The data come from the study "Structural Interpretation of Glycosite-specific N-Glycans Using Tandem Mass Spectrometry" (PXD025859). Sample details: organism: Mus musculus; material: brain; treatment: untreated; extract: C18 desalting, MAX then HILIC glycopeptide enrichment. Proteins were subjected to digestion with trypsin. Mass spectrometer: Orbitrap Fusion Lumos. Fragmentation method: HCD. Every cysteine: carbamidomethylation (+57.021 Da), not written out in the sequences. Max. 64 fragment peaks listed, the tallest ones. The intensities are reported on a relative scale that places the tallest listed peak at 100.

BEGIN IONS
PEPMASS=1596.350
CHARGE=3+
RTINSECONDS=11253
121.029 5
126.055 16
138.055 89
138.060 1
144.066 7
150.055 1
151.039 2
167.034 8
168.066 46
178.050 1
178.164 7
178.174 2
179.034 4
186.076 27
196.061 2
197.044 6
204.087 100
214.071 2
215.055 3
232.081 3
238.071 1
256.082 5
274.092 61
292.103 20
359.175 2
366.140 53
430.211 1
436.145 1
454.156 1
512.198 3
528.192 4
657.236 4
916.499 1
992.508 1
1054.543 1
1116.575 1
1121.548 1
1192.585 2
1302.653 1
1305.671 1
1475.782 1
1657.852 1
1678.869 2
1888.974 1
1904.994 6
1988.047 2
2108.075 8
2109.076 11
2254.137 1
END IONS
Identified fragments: y12 at 1475.782; b3 +LMN at 359.175; b4 +A at 430.211; b8 at 916.499; b10 +AE at 1116.575; b11 +W at 1302.653; b14 +QNI at 1657.852; ox HexNAc fragment at 138.055; ox HexNAc fragment at 144.066; ox HexNAc-2H2O at 168.066; ox HexNAc-H2O at 186.076; ox HexNAc at 204.087; ox HexHexNAc at 366.140; ox Hex2HexNAc at 528.192; Y1^2 at 1054.543; Y0 at 1904.994; Y1 at 2108.075; Y1 13C at 2109.076
Possible peptides:
  LMNAPLYLAEWQNITK with an N-glycan of about 2880 Da, composition not settled, taking the precursor as the M+2 isotope peak (0.90)